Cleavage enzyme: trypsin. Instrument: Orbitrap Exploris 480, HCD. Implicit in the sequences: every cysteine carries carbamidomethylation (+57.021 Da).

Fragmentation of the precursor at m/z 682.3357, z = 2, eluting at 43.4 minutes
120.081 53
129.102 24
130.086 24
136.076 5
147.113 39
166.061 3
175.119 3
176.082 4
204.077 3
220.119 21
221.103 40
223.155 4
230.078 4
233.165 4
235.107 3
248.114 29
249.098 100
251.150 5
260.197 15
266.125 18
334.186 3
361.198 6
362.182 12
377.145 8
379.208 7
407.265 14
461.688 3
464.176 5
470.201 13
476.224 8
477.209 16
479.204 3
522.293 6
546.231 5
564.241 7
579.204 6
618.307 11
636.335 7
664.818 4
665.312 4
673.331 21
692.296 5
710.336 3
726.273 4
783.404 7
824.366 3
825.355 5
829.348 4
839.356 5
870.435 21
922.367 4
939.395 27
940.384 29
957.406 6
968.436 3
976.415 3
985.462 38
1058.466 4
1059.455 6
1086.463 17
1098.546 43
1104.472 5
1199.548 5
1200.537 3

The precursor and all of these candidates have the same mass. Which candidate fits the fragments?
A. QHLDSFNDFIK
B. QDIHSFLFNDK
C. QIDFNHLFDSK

The answer is A. Ion matches (b and y): 15 for A, 5 for B and 2 for C.

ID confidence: very high, 99%
Marked peaks: y1 = 147.113; y2 = 260.197; y3 = 407.265; y4 = 522.293; y5 = 636.335; y6 = 783.404; y7 = 870.435; y8 = 985.462; y9 = 1098.546; y10++ = 618.307; b2 = 266.125; b3 = 379.208; b8 = 957.406; b8++ = 479.204; b9 = 1104.472; y1-H2O = 129.102; y1-NH3 = 130.086; y8-NH3 = 968.436; b2-H2O = 248.114; b2-NH3 = 249.098; b3-H2O = 361.198; b3-NH3 = 362.182; b4-H2O = 476.224; b4-NH3 = 477.209; b5-NH3 = 564.241; b7-H2O = 824.366; b7-NH3 = 825.355; b8-H2O = 939.395; b8-NH3 = 940.384; b8-H2O++ = 470.201; b9-H2O = 1086.463; b10-H2O = 1199.548; b10-NH3 = 1200.537; prec-H2O++ = 673.331; internal-HL-CO = 223.155; internal-ND = 230.078; internal-SF = 235.107; internal-HL = 251.150; internal-FND = 377.145; internal-DSFN = 464.176; imm. F = 120.081